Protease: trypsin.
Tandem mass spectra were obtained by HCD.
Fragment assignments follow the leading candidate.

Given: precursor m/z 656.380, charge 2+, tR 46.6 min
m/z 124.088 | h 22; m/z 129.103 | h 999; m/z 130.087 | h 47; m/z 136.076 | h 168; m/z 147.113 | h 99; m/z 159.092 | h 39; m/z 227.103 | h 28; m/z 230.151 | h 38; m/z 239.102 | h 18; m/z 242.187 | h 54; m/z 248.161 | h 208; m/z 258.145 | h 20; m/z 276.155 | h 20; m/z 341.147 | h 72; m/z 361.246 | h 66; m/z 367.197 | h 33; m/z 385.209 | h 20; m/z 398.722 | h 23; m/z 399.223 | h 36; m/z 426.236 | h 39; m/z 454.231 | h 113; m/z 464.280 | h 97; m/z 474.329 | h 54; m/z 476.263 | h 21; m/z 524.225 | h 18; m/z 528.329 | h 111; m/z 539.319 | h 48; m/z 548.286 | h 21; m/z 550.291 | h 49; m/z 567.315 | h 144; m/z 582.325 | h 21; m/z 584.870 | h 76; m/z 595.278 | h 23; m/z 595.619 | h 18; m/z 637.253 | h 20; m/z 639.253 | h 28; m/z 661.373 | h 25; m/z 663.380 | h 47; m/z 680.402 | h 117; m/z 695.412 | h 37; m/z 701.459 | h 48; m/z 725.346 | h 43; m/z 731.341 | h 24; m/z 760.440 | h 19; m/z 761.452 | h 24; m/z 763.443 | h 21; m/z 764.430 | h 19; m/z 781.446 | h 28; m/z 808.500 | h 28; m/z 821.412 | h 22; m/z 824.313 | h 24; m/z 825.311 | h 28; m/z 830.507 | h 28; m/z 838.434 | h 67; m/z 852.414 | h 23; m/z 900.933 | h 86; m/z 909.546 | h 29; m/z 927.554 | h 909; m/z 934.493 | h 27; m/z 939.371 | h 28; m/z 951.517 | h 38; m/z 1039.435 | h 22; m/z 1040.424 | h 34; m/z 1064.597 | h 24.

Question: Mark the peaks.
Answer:
y1 +K	147.113
y2 +T	248.161
y3 +I	361.246
y4 +L	474.329
y6 +NI	701.459
y7 +E	830.507
y8 +P	927.554
y8^2	464.280
y9^2 +K	528.329
b3 +[+42.0106]-DVK	385.209
b6 +PEN	725.346
b7 +I	838.434
b8 +L	951.517
b8^2	476.263
b9 +I	1064.597
y1-18	129.103
y1-17	130.087
y2-18	230.151
y8-18	909.546
b2-18	239.102
b3-18	367.197
b7-17	821.412
b8-17	934.493
int(PE)	227.103
int(PEN)	341.147
int(PENI)	454.231
int(PENIL)	567.315
int(PENILI)	680.402

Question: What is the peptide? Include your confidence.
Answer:
1. [+42.0106]-DVKPENILITK: very strong, 99%